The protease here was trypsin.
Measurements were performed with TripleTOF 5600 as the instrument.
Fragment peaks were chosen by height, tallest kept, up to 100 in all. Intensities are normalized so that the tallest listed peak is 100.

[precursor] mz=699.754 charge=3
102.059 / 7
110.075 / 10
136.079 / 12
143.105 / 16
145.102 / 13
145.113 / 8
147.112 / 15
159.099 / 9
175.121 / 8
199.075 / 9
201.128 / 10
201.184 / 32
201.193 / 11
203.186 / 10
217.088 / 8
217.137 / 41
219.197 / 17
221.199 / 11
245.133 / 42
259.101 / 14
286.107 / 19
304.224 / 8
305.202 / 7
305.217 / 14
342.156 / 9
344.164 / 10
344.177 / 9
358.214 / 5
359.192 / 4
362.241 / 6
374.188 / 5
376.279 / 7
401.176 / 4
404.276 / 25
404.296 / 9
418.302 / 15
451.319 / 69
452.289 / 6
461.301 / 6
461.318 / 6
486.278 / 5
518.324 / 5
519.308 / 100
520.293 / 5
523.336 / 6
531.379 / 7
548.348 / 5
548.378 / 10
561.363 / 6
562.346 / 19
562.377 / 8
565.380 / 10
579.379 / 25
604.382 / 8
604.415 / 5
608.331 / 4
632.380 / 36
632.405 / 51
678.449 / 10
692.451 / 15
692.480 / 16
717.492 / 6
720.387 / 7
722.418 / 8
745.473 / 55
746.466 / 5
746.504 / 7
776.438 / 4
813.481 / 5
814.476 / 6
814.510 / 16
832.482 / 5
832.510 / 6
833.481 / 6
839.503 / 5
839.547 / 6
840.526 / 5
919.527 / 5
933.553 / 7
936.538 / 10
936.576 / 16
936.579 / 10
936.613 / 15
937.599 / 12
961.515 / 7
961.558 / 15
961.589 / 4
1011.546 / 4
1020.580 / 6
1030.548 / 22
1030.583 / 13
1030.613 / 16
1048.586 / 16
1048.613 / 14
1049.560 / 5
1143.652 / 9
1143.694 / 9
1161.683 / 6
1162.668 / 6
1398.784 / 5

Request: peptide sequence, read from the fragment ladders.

Charge 3+ and m/z 699.754 put the neutral mass of the precursor at 2096.240 Da.

y series, read from the C-terminus, beginning at water plus a proton (19.018):
y1 451.319: +432.301 = K(+304.21)
y2 579.379: +128.060 = Q
y3 692.451: +113.072 = L/I
y5 936.579: +244.128 = a gap (could be F + P, or L/I + M, in either order)
Spacing between the final y ion and MH+: 1160.67 = a gap of unknown composition

b series, N-terminal residue first, counted from a proton (1.007):
b1 404.276: +403.269 = V with the terminal +304.21
b2 519.308: +115.032 = D
b3 632.380: +113.072 = L/I
b4 745.473: +113.093 = L/I
b5 832.510: +87.037 = S
b6 961.558: +129.048 = E
b7 1048.586: +87.028 = S
b8 1161.683: +113.097 = L/I

That gives [+304.2054]-VDLLSESL[244.128 Da]LQK[+304.2054]; these steps do not settle the rest. Read L as L or I.

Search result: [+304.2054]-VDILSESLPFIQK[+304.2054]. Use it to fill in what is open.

The gap of 244.128 is PF, calculated 244.121.
The whole peptide comes to 2096.234 Da, against 2096.240 measured.

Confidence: very strong
Marked peaks: y1 = 451.319, y2 = 579.379, y3 = 692.451, y5 = 936.579, b1 = 404.276, b2 = 519.308, b3 = 632.380, b4 = 745.473, b5 = 832.510, b6 = 961.558, b7 = 1048.586, b8 = 1161.683, y2-H2O = 561.363, y2-NH3 = 562.346, b5-H2O = 814.510, b7-H2O = 1030.583, b8-H2O = 1143.652, a6 = 933.553, internal-LPF = 358.214